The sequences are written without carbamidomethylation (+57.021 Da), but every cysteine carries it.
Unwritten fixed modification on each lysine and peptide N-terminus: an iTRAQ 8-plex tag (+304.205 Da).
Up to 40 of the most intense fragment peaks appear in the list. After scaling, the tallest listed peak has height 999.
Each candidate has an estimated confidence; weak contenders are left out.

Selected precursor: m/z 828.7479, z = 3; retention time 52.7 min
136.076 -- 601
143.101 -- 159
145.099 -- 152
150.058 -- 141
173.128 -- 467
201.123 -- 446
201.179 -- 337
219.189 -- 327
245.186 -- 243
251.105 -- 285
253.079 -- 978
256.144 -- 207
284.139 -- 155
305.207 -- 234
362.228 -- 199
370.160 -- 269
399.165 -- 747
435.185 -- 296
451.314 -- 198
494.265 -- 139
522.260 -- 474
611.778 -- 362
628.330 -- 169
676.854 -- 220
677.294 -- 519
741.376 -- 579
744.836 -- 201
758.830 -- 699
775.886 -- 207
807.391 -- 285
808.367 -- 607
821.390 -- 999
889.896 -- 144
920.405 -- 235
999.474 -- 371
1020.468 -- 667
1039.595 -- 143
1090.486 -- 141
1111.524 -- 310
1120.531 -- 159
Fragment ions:
245.186: y2 +LL
362.228: b1 +G
522.260: b2 +C
920.405: b6
676.854: b7²⁺ +K
741.376: b8²⁺ +E
821.390: b9²⁺ +C
1020.468: b12²⁺ +PWD
1120.531: b14²⁺ +IS
1111.524: b14-H2O²⁺
494.265: a2
399.165: int(PWD)
Likeliest peptide: GCPEGDKECPWDISLL (secure, 99%)
Calculated mass: 2483.2286 Da
Cleavages seen: 8 of 15
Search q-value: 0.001
From protein: Collagen alpha-1(XVI) chain (C7M84_023330, A0A3R7PV40)
Peptide ends: one end was not made by the enzyme

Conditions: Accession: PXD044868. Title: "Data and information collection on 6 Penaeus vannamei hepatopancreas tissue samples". The sample was prepared from Penaeus vannamei. Sample conditions: material: hepatopancreas; treatment: white spot syndrome virus infection; time: 12 h post infection. The sample was digested using trypsin. MS used: Q Exactive HF.